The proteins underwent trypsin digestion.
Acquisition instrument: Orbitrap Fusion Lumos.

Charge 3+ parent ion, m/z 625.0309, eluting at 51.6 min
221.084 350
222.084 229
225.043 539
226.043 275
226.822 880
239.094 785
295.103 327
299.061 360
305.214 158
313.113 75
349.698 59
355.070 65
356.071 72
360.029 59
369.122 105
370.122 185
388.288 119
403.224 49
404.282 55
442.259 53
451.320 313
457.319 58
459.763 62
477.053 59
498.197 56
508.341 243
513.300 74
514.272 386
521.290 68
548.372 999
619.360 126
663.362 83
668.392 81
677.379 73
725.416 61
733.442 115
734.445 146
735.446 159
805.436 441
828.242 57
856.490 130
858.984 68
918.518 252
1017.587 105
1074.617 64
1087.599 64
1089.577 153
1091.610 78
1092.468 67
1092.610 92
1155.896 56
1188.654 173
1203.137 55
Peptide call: [+304.2071]-SEVGQLVGNHPK[+304.2071] [high]
PTMs: a TMTpro tag on the N-terminus and a TMTpro tag on K12
Calculated monoisotopic mass: 1872.0714 Da
Backbone bonds with an ion: 9 of 11
What each peak is: 451.320 y1+ | 548.372 y2+ | 856.490 y5+ | 521.290 b2+ | 677.379 b4+ | 805.436 b5+ | 918.518 b6+ | 1017.587 b7+ | 1074.617 b8+ | 1188.654 b9+ | 663.362 b10++ | 619.360 parent-NH3+++ | 305.214 cleaved tag